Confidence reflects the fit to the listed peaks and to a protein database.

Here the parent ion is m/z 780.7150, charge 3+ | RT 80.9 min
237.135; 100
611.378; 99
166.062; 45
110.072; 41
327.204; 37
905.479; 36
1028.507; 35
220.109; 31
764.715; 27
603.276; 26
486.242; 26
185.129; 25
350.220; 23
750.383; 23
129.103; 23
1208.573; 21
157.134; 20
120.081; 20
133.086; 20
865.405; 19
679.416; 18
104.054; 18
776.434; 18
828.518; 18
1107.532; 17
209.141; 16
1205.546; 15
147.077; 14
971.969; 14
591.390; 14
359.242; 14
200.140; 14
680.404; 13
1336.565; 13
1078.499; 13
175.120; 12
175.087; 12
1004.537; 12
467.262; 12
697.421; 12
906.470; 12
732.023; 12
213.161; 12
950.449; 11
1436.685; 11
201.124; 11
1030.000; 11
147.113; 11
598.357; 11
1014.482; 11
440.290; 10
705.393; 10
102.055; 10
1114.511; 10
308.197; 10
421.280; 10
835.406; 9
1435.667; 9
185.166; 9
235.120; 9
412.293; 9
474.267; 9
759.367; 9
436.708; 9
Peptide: LAEQAERYDEMVEAMEKVAK
Confidence: 0.90
Formula: C99H162N26O35S2 | Calculated mass: 2339.1137 Da | Bond coverage: 7 of 19 | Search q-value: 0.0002 | Neutral mass: 2339.123 Da
Fragment assignments:
y1 147.113
y6 705.393
y7 776.434
y8 905.479
y9 1004.537
y18++ 1078.499
b2 185.129
b10 1205.546
b10++ 603.276
b11 1336.565
b12 1435.667
y1-H2O 129.103
y2-H2O 200.140
y2-NH3 201.124
a2 157.134
imm(E) 102.055
imm(M) 104.054

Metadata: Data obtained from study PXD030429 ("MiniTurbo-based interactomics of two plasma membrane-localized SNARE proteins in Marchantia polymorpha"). Organism(s): Marchantia polymorpha. Proteolytic enzyme: trypsin. The instrument in this experiment was Q Exactive; ions were fragmented by HCD.